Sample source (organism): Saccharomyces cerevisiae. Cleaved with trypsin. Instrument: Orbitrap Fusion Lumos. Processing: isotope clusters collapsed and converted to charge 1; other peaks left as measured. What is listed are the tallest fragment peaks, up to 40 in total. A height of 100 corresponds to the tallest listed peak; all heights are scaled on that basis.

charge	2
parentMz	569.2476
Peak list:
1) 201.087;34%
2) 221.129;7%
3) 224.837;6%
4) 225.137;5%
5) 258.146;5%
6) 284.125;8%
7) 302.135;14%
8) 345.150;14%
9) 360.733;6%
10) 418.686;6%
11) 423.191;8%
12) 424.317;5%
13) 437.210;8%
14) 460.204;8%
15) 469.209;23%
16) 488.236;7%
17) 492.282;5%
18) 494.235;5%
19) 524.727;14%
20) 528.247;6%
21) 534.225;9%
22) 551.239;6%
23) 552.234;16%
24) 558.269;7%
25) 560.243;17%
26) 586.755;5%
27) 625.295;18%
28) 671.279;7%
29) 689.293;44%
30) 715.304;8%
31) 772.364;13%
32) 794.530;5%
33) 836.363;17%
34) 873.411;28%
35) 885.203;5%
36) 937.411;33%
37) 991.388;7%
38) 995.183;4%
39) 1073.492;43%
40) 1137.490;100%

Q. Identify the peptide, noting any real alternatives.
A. AETFHEM(+15.99)EK
Match confidence: firm, 99%

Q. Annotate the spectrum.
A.
| m/z | ion |
|---|---|
| 1137.490 | parent |
| 689.293 | y5 |
| 201.087 | b2 |
| 937.411 | y7 |
| 873.411 | y7-CH4SO |
| 469.209 | y7(2+) |
| 625.295 | y5-CH4SO |
| 836.363 | y6 |
| 560.243 | parent-H2O(2+) |
| 552.234 | y4 |
| 524.727 | y8-H2O(2+) |
| 345.150 | y5(2+) |
| 302.135 | b3 |
| 772.364 | y6-CH4SO |
| 534.225 | y4-H2O |
| 715.304 | b6 |
| 284.125 | b3-H2O |
| 423.191 | y3 |
| 437.210 | y7-CH4SO(2+) |
| 460.204 | y7-H2O(2+) |
| 991.388 | b8 |
| 671.279 | y5-H2O |
| 488.236 | y4-CH4SO |
| 418.686 | y6(2+) |
| 258.146 | y2-H2O |

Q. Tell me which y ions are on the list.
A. y3, y4, y5, y6 and y7.

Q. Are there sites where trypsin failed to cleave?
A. Missed cleavages: none.

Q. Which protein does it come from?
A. Acetyl-CoA carboxylase (ACC1, Q00955), residues 339 to 347.